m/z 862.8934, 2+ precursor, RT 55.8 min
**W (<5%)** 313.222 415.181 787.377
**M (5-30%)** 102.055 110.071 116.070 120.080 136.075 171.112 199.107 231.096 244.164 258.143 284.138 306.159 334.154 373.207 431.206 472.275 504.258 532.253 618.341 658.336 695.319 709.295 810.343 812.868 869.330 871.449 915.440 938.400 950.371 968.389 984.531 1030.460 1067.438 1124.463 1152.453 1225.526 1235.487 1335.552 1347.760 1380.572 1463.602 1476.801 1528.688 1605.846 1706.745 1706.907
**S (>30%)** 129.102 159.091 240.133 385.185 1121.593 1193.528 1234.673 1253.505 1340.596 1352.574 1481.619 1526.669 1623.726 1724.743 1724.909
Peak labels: 116.070 y(1), 244.164 y(2), 373.207 y(3), 472.275 y(4), 658.336 y(6), 787.377 y(7), 915.440 y(8), 1030.460 y(9), 1193.528 y(10), 1340.596 y(11), 1526.669 y(12), 1623.726 y(13), 199.107 b(2), 385.185 b(3), 532.253 b(4), 695.319 b(5), 810.343 b(6), 938.400 b(7), 1067.438 b(8), 1124.463 b(9), 1253.505 b(10), 1352.574 b(11), 1481.619 b(12), 1235.487 b(10)-H2O, 1335.552 b(11)-NH3, 1463.602 b(12)-H2O, 171.112 a(2), 504.258 a(4), 240.133 internal EK-H2O, 258.143 internal EK, 284.138 internal PW, 306.159 internal WF-CO, 334.154 internal WF, 415.181 internal EGEV, 431.206 internal PWF, 709.295 internal PWFYD, 102.055 imm(E), 120.080 imm(F), 136.075 imm(Y), 159.091 imm(W)
Sequence: TPWFYDQEGEVEKP (0.99)
PTMs: none | Elemental formula: C80H109N17O26 | Calculated mass: 1723.7730 Da | Share of listed intensity explained: 62% | Bond coverage: 13 of 13 | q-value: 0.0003 | From protein: Pericentriolar material 1 (PCM1, A0A3Q1LX22) | Measured neutral mass: 1723.772 Da | Residues the ladder does not order: none

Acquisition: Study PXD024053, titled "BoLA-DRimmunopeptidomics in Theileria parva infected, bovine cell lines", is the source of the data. Species of origin: Bos taurus. The spectra come from peptides that were not subjected to protease digestion.